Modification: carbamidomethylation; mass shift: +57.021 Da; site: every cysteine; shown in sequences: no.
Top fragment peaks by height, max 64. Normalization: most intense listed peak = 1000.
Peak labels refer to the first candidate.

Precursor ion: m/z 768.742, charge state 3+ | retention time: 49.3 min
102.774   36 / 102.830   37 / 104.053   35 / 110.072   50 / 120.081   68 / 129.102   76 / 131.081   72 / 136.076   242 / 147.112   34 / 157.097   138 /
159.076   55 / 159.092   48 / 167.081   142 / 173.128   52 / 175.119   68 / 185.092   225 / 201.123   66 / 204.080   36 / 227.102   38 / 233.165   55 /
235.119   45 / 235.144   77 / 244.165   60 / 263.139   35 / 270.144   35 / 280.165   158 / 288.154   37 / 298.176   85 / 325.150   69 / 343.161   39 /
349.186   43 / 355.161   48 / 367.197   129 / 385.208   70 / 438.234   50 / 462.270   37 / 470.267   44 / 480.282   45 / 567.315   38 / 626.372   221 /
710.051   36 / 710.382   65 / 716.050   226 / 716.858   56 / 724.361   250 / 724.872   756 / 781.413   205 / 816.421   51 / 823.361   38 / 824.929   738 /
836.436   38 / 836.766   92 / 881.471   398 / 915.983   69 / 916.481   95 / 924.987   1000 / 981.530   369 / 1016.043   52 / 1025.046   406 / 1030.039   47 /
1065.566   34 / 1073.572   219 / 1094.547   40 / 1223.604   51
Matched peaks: immonium H (110.072), a2 (131.081), internal SP-CO (157.097), b2 (159.076), immonium W (159.092), internal SP-H2O (167.081), internal SL-CO (173.128), y1 (175.119), internal SP (185.092), internal SL (201.123), internal PH (235.119), internal SLS-H2O (270.144), internal PSL-H2O (280.165), internal SLS (288.154), internal PSL (298.176), b4-H2O (325.150), b4 (343.161), internal SPSL (385.208), b5-H2O (438.234), y4 (470.267), y5 (626.372), y19 3+ (716.050), y12 2+ (724.872), y13 2+ (781.413), y14-NH3 2+ (816.421), y14 2+ (824.929), y15 2+ (881.471), y16-H2O 2+ (915.983), y16-NH3 2+ (916.481), y16 2+ (924.987), y17 2+ (981.530), y18-H2O 2+ (1016.043), y18 2+ (1025.046), y19 2+ (1073.572)
Possible peptides:
- ASPSLSLSLPHLSWSDRPTPR [firm]
PTMs: none
Elemental formula: C102H162N30O31
Theoretical neutral mass: 2303.2022 Da
Intensity explained: 77%
Precursor neutral mass: 2303.204 Da
Residues the ladder does not order: A1-S2, P10-D16, P18-P20

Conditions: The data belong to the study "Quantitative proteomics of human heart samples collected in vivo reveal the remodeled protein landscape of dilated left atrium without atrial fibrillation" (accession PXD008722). Source species: Homo sapiens. Proteolytic enzyme: trypsin. MS instrument: Q Exactive | fragmentation: HCD.